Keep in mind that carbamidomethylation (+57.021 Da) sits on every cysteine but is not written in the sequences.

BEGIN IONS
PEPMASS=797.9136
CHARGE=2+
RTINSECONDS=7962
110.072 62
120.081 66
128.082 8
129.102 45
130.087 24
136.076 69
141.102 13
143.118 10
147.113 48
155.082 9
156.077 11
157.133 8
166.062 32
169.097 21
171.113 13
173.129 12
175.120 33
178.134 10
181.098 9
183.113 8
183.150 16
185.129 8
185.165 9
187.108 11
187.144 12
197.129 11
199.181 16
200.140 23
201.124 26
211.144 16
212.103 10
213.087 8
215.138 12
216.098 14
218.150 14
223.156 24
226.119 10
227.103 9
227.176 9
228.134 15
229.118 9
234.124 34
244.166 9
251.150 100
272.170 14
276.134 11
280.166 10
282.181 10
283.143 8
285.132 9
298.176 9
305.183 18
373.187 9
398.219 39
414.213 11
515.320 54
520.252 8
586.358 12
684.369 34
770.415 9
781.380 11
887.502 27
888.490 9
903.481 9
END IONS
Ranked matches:
  LHFFM[+15.9949]P[+15.9949]GFAPLSAK | 0.55
Peaks accounted for: 110.072 immonium H, 120.081 immonium F, 129.102 y1-H2O, 130.087 y1-NH3, 147.113 y1, 200.140 y2-H2O, 201.124 y2-NH3, 218.150 y2, 223.156 a2, 251.150 b2, 276.134 internal GFA, 280.166 internal PLS-H2O, 282.181 internal APL, 298.176 internal PLS, 305.183 y3, 373.187 internal GFAP, 398.219 b3, 515.320 y5, 586.358 y6

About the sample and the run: Organisms in this study: Caenorhabditis elegans and Homo sapiens. enzyme=trypsin. The instrument in this experiment was Q Exactive HF; ions were fragmented by HCD.